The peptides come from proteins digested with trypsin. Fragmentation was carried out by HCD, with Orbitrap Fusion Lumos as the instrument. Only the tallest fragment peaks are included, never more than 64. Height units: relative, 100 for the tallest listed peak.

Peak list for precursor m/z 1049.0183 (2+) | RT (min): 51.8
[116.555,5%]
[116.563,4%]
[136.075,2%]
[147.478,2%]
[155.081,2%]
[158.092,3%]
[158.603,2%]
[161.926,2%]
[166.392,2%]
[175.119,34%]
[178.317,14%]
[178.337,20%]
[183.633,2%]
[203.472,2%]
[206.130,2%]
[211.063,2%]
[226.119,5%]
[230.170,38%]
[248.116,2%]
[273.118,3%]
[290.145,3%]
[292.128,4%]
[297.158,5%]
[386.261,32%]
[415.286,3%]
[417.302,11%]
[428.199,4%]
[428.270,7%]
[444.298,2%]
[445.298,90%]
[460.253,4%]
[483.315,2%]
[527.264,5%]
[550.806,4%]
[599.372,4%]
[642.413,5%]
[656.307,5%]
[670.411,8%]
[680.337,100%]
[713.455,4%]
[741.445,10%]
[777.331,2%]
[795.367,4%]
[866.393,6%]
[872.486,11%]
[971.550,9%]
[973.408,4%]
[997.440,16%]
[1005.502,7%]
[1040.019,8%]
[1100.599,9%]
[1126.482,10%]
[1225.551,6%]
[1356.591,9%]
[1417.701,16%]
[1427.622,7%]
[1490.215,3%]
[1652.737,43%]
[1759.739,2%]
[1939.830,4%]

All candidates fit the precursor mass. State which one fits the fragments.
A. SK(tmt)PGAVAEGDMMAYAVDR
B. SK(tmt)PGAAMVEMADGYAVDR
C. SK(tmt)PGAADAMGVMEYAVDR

Choose B, SK(tmt)PGAAMVEMADGYAVDR.

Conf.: 99%
Ions assigned: 175.119 is y1, 290.145 is y2, 460.253 is y4, 680.337 is y6, 795.367 is y7, 866.393 is y8, 997.440 is y9, 1126.482 is y10, 1225.551 is y11, 1356.591 is y12, 1427.622 is y13, 1652.737 is y16, 1005.502 is y17^2, 445.298 is b2, 599.372 is b4, 670.411 is b5, 741.445 is b6, 872.486 is b7, 971.550 is b8, 1100.599 is b9, 550.806 is b9^2, 1417.701 is b12, 158.092 is y1-NH3, 273.118 is y2-NH3, 428.270 is b2-NH3, 417.302 is a2, 642.413 is a5, 713.455 is a6, 1040.019 is precursor-H2O^2, 155.081 is internal PG, 226.119 is internal PGA, 292.128 is internal GYA, 297.158 is internal PGAA, 428.199 is internal PGAAM, 527.264 is internal PGAAMV, 136.075 is imm(Y), 230.170 is tag ion